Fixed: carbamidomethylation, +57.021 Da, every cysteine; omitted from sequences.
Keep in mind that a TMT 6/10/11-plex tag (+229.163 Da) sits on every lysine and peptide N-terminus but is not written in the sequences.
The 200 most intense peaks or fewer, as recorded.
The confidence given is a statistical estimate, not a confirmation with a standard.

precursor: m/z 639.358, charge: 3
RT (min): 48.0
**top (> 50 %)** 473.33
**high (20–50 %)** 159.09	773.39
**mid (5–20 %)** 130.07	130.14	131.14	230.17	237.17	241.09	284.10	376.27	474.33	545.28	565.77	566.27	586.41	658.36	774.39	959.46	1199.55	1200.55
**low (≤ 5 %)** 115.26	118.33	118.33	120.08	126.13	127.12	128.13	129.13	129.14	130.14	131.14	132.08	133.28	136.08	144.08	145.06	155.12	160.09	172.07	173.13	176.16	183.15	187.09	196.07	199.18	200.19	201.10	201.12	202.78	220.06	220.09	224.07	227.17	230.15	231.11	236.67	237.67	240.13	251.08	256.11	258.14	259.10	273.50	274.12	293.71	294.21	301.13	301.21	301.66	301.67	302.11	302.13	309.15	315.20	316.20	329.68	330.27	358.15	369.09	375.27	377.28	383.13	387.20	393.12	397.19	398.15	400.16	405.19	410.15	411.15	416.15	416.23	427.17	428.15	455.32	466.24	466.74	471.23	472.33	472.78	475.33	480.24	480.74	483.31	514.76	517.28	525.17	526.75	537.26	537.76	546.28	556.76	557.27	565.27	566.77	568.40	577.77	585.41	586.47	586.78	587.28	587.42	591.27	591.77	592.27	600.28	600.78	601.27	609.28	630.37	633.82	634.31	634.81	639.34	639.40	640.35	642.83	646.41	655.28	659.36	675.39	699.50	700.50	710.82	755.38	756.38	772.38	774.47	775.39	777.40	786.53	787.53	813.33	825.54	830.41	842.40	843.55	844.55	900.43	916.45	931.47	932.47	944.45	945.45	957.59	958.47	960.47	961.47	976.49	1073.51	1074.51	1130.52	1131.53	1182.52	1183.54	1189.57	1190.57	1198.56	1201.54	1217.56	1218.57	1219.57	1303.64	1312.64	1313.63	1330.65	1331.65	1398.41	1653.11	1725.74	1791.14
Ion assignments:
376.27	y1
473.33	y2
237.17	y2^2
586.41	y3
293.71	y3^2
699.50	y4
786.53	y5
843.55	y6
957.59	y7
301.21	b1
416.23	b2
545.28	b3
658.36	b4
773.39	b5
959.46	b6
1073.51	b7
1130.52	b8
1217.56	b9
1330.65	b10
455.32	y2-H2O
568.40	y3-H2O
825.54	y6-H2O
755.38	b5-H2O
1199.55	b9-H2O
1312.64	b10-H2O
1313.63	b10-NH3
517.28	a3
630.37	a4
931.47	a6
1189.57	a9
144.08	int(NG-CO)
145.06	int(GS)
172.07	int(NG)
173.13	int(SI-CO)
199.18	int(IL-CO)
201.12	int(SI)
227.17	int(IL)
240.13	int(GSI-H2O)
241.09	int(NGS-H2O)
258.14	int(GSI)
259.10	int(NGS)
274.12	int(DW-CO)
301.13	int(WN)
302.11	int(DW)
358.15	int(WNG)
416.15	int(DWN)
159.09	imm(W)
230.17	intact tag
126.13	tag reporter
127.12	tag reporter
128.13	tag reporter
129.13	tag reporter
129.14	tag reporter
130.14	tag reporter
130.14	tag reporter
131.14	tag reporter
131.14	tag reporter
160.09	imm(W)+i
200.19	int(IL-CO)+i
237.67	y2^2+i
294.21	y3^2+i
377.28	y1+i
474.33	y2+i
475.33	y2+2i
546.28	b3+i
659.36	b4+i
700.50	y4+i
756.38	b5-H2O+i
774.39	b5+i
775.39	b5+2i
787.53	y5+i
844.55	y6+i
932.47	a6+i
960.47	b6+i
961.47	b6+2i
1074.51	b7+i
1131.53	b8+i
1190.57	a9+i
1200.55	b9-H2O+i
1201.54	b9-H2O+2i
1218.57	b9+i
1219.57	b9+2i
1331.65	b10+i
Best match: ADELDWNGSILPK (99%)
Chemical formula: C81[13C]8H140N18[15N]2O26 | Matched intensity: 76% | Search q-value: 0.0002 | Order not shown by the fragments: none

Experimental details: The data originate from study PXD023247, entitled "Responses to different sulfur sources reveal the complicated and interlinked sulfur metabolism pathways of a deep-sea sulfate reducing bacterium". Species sampled: Oceanidesulfovibrio marinus. Experimental condition: run type: fraction series; strain: CS1; material: cells. Digestion: trypsin. Spectra were recorded on Q Exactive Plus using HCD fragmentation.